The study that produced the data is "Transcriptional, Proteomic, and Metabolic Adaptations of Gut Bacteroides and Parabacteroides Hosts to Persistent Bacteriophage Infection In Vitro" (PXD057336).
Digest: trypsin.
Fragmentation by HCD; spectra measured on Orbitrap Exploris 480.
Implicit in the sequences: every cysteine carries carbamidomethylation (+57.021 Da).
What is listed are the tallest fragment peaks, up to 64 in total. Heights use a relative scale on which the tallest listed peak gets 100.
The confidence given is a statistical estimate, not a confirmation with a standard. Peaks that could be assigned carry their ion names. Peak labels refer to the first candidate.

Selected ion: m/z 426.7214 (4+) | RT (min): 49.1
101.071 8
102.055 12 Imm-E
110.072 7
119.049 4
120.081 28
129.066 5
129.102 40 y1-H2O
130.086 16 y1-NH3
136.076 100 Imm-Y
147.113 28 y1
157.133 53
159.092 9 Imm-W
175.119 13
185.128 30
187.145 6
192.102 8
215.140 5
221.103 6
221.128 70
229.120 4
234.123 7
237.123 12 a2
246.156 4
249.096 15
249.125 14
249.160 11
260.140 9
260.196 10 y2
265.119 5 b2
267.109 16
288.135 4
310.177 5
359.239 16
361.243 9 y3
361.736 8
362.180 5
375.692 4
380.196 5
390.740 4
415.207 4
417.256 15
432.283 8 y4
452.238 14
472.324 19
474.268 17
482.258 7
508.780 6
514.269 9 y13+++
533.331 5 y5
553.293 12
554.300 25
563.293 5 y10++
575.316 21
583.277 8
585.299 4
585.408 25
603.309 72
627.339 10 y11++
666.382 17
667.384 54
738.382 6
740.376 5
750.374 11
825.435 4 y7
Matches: {"YTWKDGKEYTATLK": "99%"}
Modifications: none
Elemental formula: C79H118N18O24
Calculated monoisotopic mass: 1702.8566 Da
Explained intensity: 28%
Cleavages seen: 10 of 13
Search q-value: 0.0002
Observed mass: 1702.856 Da
Order not fixed by the main ion series: D5-K7, E8-Y9
Probable second peptide in the scan: TFEDAIR/2 at m/z 426.22, with y1 175.12, b2 249.13, y3 359.24, y4 474.27, y5 603.31, y6 750.37